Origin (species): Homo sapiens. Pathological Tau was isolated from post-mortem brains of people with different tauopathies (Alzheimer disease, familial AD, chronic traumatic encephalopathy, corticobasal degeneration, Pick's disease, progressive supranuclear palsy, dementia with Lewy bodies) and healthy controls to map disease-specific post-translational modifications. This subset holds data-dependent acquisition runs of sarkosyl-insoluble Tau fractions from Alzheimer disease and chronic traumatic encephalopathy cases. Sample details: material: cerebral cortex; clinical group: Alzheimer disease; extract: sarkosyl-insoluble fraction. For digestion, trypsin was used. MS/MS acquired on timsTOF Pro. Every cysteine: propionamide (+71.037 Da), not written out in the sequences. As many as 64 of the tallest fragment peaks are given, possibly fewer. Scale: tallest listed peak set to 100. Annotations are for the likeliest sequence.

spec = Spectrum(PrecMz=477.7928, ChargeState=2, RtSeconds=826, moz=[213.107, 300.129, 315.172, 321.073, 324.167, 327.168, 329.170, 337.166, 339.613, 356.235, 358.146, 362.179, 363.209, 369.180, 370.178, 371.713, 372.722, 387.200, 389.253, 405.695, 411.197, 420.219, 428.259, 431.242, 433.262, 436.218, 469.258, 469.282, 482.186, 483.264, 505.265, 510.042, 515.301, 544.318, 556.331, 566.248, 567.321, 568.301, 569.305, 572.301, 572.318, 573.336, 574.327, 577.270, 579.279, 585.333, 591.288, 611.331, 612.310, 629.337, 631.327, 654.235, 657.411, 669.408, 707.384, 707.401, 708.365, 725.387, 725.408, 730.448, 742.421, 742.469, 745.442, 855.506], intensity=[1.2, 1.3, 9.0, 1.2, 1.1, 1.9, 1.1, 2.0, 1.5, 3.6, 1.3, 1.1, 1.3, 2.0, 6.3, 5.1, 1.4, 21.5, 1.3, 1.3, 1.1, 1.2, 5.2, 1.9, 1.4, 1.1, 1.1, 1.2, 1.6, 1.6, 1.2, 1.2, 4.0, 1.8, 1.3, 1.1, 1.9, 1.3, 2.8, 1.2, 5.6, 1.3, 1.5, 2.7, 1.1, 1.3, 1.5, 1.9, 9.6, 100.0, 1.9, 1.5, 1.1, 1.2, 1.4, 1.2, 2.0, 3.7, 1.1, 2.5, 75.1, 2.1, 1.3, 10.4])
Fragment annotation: 629.337 [y6], 742.421 [y7], 387.200 [y3], 855.506 [y8], 612.310 [y6-NH3], 315.172 [y6++], 370.178 [y3-NH3], 572.318 [y5], 428.259 [y8++], 371.713 [y7++], 515.301 [y4], 725.387 [y7-NH3], 611.331 [y6-H2O], 469.282 [parent-NH3++]
Proposed peptides:
* VLIGGKPDR (very strong)
Modifications: none
Molecular formula: C42H75N13O12
Share of listed intensity explained: 77%
Bonds covered: 6 of 8
Protein match: Heterogeneous nuclear ribonucleoprotein K (HNRNPK, P61978)
Protein positions: 193-201
Precursor neutral mass: 953.571 Da
Termini: one end was not made by the enzyme